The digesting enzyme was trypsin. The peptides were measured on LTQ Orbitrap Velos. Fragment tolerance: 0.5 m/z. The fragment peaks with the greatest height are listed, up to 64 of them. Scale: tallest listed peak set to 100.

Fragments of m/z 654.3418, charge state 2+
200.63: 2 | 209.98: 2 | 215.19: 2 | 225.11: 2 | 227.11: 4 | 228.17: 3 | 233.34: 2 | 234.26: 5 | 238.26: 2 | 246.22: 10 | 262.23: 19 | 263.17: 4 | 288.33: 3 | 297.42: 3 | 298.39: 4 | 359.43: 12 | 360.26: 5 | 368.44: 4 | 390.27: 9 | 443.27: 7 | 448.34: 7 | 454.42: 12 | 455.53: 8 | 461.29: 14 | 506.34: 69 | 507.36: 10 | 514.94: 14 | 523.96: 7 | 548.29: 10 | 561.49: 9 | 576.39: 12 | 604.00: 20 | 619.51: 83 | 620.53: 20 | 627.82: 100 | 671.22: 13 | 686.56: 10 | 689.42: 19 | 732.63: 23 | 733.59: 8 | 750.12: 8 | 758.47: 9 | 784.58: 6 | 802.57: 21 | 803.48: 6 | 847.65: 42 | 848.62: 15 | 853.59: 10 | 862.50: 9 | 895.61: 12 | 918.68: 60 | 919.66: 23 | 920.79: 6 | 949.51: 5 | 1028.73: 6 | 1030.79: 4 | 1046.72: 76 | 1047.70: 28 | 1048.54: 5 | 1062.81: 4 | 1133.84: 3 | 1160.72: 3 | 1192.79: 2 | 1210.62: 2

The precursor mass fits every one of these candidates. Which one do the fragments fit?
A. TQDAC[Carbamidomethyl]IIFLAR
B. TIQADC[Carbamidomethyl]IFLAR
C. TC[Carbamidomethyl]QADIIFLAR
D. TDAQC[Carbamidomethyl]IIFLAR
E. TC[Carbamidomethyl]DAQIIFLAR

Final answer: C, TC[Carbamidomethyl]QADIIFLAR.

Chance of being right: 99%
Fragment ions: 246.22 = y(2), 359.43 = y(3), 506.34 = y(4), 619.51 = y(5), 732.63 = y(6), 847.65 = y(7), 918.68 = y(8), 1046.72 = y(9), 523.96 = y(9)²⁺, 604.00 = y(10)²⁺, 262.23 = b(2), 390.27 = b(3), 461.29 = b(4), 576.39 = b(5), 689.42 = b(6), 802.57 = b(7), 949.51 = b(8), 1062.81 = b(9), 1133.84 = b(10), 1028.73 = y(9)-H2O, 514.94 = y(9)-H2O²⁺, 443.27 = b(4)-H2O, 784.58 = b(7)-H2O, 234.26 = a(2), 548.29 = a(5), 507.36 = y(4) isotope, 620.53 = y(5) isotope, 733.59 = y(6) isotope, 803.48 = b(7) isotope, 848.62 = y(7) isotope, 919.66 = y(8) isotope, 1047.70 = y(9) isotope